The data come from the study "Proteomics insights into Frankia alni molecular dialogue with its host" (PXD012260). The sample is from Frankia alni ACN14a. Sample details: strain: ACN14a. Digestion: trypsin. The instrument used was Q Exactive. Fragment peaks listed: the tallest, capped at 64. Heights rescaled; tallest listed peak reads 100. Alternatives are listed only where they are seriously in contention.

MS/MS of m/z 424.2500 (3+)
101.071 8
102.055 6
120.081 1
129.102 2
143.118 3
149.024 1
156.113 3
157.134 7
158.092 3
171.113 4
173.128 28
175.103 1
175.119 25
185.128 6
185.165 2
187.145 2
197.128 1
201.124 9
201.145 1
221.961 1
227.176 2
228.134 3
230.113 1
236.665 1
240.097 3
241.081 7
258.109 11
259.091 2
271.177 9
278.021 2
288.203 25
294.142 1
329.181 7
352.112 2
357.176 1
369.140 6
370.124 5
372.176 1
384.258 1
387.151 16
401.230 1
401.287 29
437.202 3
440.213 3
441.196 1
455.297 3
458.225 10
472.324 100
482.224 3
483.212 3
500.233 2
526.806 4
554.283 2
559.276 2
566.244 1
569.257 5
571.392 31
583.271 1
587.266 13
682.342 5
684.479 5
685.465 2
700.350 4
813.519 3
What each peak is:
* 175.119 = y1 +R
* 288.203 = y2 +L
* 401.287 = y3 +L
* 201.145 = y3^2+
* 472.324 = y4 +A
* 236.665 = y4^2+
* 571.392 = y5 +V
* 684.479 = y6 +L
* 813.519 = y7 +E
* 201.124 = b2 +TV
* 329.181 = b3 +Q
* 458.225 = b4 +E
* 587.266 = b5 +E
* 700.350 = b6 +L
* 158.092 = y1-NH3
* 271.177 = y2-NH3
* 384.258 = y3-NH3
* 455.297 = y4-NH3
* 526.806 = y9-H2O^2+
* 440.213 = b4-H2O
* 441.196 = b4-NH3
* 569.257 = b5-H2O
* 682.342 = b6-H2O
* 173.128 = a2
* 559.276 = a5
* 143.118 = VA-CO internal
* 157.134 = AL-CO internal
* 171.113 = VA internal
* 185.128 = AL internal
* 227.176 = LL internal
* 228.134 = VQ internal
* 230.113 = QE-CO internal
* 240.097 = QE-H2O internal
* 241.081 = EE-H2O internal
* 258.109 = QE internal
* 259.091 = EE internal
* 357.176 = VQE internal
* 369.140 = QEE-H2O internal
* 372.176 = EEL internal
* 387.151 = QEE internal
* 500.233 = QEEL internal
* 101.071 = Q immonium
* 102.055 = E immonium
Best hit: TVQEELVALLR
Reliability: confident, 99%
Formula: C56H99N15O18 | Monoisotopic mass: 1269.7293 Da | Mass error: -0.8 ppm | Cleavages seen: 9 of 10 | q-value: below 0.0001 | Organism: Frankia alni | Precursor neutral mass: 1269.728 Da